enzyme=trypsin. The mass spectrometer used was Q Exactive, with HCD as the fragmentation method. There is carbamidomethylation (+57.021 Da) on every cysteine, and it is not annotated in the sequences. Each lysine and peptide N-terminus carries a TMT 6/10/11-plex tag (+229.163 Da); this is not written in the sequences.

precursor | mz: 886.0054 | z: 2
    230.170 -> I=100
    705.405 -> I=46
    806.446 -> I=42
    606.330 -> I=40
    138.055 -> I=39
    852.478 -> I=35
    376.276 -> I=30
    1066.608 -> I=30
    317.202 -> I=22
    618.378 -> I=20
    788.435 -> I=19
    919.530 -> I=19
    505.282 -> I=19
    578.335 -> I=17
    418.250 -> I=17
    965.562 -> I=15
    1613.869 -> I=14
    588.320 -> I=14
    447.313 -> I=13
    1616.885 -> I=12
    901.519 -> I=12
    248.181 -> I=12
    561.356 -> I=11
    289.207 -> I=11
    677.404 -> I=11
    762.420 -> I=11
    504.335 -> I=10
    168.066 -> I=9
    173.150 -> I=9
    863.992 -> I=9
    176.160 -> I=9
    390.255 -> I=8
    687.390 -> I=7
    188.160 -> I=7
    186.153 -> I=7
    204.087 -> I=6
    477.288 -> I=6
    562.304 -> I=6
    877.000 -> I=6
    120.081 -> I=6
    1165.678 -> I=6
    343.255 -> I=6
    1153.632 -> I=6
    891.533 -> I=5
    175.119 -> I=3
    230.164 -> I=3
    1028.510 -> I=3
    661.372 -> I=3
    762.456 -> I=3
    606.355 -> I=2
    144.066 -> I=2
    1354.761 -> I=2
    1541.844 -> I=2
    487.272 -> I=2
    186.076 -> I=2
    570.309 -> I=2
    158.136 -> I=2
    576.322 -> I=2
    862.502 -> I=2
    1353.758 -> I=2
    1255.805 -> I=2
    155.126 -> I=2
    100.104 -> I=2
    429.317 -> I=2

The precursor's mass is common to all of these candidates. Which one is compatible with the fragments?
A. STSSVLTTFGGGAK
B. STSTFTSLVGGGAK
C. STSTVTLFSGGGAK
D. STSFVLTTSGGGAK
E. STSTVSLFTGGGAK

Answer: C

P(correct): 99%
Peaks accounted for:
- 376.276: y_1 +K
- 447.313: y_2 +A
- 504.335: y_3 +G
- 561.356: y_4 +G
- 618.378: y_5 +G
- 852.478: y_7 +FS
- 965.562: y_8 +L
- 1165.678: y_10 +VT
- 1353.758: y_12 +ST
- 317.202: b_1 +S
- 418.250: b_2 +T
- 505.282: b_3 +S
- 606.330: b_4 +T
- 705.405: b_5 +V
- 806.446: b_6 +T
- 919.530: b_7 +L
- 1066.608: b_8 +F
- 1153.632: b_9 +S
- 487.272: b_3-H2O
- 588.320: b_4-H2O
- 687.390: b_5-H2O
- 788.435: b_6-H2O
- 901.519: b_7-H2O
- 289.207: a_1
- 390.255: a_2
- 477.288: a_3
- 578.335: a_4
- 677.404: a_5
- 891.533: a_7
- 877.000: parent-H2O^2+
- 120.081: immonium F
- 230.170: tag ion
- 1354.761: y_12 iso1